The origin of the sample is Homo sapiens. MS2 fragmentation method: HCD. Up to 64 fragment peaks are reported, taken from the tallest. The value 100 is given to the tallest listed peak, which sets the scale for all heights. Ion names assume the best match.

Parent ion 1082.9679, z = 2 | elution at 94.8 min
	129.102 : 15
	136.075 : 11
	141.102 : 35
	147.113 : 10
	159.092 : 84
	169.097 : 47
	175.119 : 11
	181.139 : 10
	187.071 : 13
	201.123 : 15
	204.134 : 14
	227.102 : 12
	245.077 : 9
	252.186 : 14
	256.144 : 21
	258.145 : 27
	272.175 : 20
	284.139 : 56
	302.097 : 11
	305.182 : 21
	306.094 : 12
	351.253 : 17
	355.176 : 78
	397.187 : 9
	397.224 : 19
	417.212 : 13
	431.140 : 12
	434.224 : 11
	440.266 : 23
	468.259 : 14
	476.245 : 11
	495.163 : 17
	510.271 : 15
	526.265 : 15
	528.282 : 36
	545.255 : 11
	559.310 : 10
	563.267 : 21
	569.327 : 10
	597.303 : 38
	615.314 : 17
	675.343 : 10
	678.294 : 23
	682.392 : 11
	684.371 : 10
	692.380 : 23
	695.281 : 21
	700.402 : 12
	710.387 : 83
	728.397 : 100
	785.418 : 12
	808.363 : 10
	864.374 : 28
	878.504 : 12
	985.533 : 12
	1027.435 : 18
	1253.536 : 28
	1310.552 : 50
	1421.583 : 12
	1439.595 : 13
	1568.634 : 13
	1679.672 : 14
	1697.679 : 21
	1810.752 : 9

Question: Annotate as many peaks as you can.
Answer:
- 159.092: imm(W)
- 355.176: b3
- 284.139: int. PW
- 1310.552: y11
- 169.097: b2
- 597.303: b5
- 141.102: a2
- 1253.536: y10
- 864.374: y7
- 678.294: y6
- 440.266: a4
- 563.267: y5
- 305.182: y3
- 1697.679: y14
- 256.144: int. PW-28
- 397.224: int. PWI
- 1027.435: y8
- 129.102: y1-18
- 526.265: int. PWIE
- 204.134: y2
- 468.259: b4
- 1679.672: y14-18
- 187.071: int. EG
- 1439.595: y12
- 1568.634: y13
- 227.102: int. PE
- 1421.583: y12-18
- 136.075: imm(Y)
- 545.255: y5-18
- 434.224: y4
- 147.113: y1
- 1810.752: y15
- 245.077: int. DE

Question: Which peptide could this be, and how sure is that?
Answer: APWIEQ(deam)EGPEYWDEETGK 99%

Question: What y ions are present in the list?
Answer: y1, y2, y3, y4, y5, y6, y7, y8, y10, y11, y12, y13, y14 and y15.

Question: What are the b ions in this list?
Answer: b2, b3, b4 and b5.